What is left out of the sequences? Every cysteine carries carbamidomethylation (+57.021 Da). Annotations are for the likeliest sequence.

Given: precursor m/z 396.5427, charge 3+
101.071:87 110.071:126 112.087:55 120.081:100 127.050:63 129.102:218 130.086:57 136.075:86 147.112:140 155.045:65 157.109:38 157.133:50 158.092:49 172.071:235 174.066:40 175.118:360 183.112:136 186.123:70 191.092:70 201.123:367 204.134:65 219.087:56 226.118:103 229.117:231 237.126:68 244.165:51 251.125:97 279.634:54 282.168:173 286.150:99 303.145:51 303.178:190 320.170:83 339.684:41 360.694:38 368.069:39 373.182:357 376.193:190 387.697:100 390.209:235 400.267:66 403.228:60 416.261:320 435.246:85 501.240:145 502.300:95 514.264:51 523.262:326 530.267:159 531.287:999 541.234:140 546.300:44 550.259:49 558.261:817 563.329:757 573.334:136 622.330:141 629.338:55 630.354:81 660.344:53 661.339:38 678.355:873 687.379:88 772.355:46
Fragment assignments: 175.118 = y1 +R, 303.178 = y2 +Q, 416.261 = y3 +L, 531.287 = y4 +D, 630.354 = y5 +V, 687.379 = y6 +G, 373.182 = b3 +RTD, 501.240 = b4 +Q, 251.125 = b4^2, 558.261 = b5 +G, 279.634 = b5^2, 772.355 = b7 +VD, 157.109 = y1-H2O, 158.092 = y1-NH3, 286.150 = y2-NH3, 514.264 = y4-NH3, 541.234 = b5-NH3, 530.267 = a5, 101.071 = Q immonium, 112.087 = R-NH3 immonium
Peptide: RTDQGVDLQR (high)
Calculated monoisotopic mass: 1186.6054 Da
Mass error: +0.7 ppm
Bonds covered: 7 of 9
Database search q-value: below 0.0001
Neutral mass: 1186.606 Da

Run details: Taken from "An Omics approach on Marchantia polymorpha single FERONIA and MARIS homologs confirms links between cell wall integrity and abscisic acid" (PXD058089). The specimen is from Marchantia polymorpha. Sample details: run type: fraction series; material: thallus with rhizoids; pooled conditions: Tak-1, Tak-2, Mpfer-1, Mpmri-1; extract: strong cation exchange fractionation; fraction: SCX fraction 8. The protease here was trypsin. Acquisition: HCD on Q Exactive Plus.